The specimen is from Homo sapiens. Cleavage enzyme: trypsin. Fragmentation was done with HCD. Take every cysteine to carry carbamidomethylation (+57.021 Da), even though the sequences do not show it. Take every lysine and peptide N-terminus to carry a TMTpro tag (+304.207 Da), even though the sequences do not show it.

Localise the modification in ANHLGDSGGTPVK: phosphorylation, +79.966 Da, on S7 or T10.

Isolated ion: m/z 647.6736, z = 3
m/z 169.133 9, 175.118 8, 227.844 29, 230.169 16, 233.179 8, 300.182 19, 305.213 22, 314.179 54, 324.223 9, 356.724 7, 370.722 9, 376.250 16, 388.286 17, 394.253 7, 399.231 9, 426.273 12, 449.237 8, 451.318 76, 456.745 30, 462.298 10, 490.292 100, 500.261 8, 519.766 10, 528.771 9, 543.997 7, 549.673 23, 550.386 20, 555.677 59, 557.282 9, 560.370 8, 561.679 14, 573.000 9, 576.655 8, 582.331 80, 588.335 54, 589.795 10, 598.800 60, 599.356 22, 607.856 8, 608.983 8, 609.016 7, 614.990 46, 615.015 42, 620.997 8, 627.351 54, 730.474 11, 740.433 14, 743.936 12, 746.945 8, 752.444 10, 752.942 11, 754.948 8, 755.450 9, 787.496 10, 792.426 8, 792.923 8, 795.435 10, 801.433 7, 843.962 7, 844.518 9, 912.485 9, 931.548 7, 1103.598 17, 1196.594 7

A modification at T10 accounts for b7^2 at 500.261, b8^2 at 528.771 and b9^2 at 557.282, whereas one at S7 does not. The site is T10: ANHLGDSGGT(ph)PVK.

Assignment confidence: very strong
Labelled peaks:
| m/z | ion |
|---|---|
| 490.292 | b2 |
| 451.318 | y1 |
| 598.800 | b10-98^2 |
| 314.179 | b3^2 |
| 627.351 | b3 |
| 615.015 | precursor-98^3 |
| 456.745 | b6^2 |
| 599.356 | a3 |
| 305.213 | tag ion |
| 550.386 | y2 |
| 1103.598 | y9-98 |
| 376.250 | b1 |
| 740.433 | b4 |
| 730.474 | y4-98 |
| 462.298 | a2 |
| 519.766 | b8-18^2 |
| 787.496 | y5-98 |
| 399.231 | b5^2 |
| 557.282 | b9^2 |
| 370.722 | b4^2 |
| 324.223 | y3^2 |
| 528.771 | b8^2 |
| 844.518 | y6-98 |
| 912.485 | b6 |
| 500.261 | b7^2 |
| 931.548 | y7-98 |
| 1196.594 | b10-98 |
| 394.253 | y5-98^2 |